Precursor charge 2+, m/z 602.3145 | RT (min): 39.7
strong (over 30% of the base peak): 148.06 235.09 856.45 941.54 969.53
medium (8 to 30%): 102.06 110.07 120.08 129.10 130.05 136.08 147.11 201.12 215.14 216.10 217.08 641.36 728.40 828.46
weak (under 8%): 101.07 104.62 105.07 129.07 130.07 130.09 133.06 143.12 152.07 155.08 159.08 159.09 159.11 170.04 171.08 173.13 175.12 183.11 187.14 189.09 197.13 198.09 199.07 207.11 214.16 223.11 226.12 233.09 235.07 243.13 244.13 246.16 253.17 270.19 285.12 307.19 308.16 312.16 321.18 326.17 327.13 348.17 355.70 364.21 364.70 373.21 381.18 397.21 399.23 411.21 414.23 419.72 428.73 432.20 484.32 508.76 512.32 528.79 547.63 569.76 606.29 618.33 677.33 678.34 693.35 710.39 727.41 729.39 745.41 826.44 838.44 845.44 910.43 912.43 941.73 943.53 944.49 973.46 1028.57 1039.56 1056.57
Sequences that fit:
1. IRELESQISE	very high
Mods: none
Elemental formula: C50H86N14O20
Precursor mass error: +0.1 ppm
Intensity explained: 69%
Bond coverage: 8 of 9
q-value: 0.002
Protein match: Myosin-9 (MYH9, A0ABI7YXZ1)
Location: 1127-1136
Organism: Felis catus
Observed mass: 1202.614 Da
Cleavage: one end was not made by the enzyme
Residues the ladder does not order: I1-R2
Labelled peaks: 235.09 y2; 856.45 b7; 148.06 y1; 941.54 a8; 969.53 b8; 641.36 b5; 217.08 y2-18; 828.46 a7; 201.12 int(IS); 216.10 int(SQ); 130.05 y1-18; 102.06 immonium E; 728.40 b6; 215.14 int(EL-28); 419.72 b7-18(2+); 512.32 b4; 1056.57 b9; 101.07 immonium Q; 364.70 b6(2+); 355.70 b6-18(2+); 321.18 b5(2+); 253.17 b2-17; 428.73 b7(2+); 173.13 int(IS-28); 710.39 b6-18; 528.79 b9(2+); 838.44 b7-18; 183.11 int(IS-18); 1028.57 a9; 270.19 b2; 348.17 y3; 399.23 b3; 198.09 int(SQ-18); 243.13 int(EL); 484.32 a4

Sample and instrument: The sample was taken from Felis catus. The sample: strain: domestic short hair; material: kidney; health: AA amyloidosis with renal failure; setting: animal shelter. Proteins were subjected to digestion with trypsin. Tandem mass spectra were obtained on Q Exactive by means of HCD fragmentation.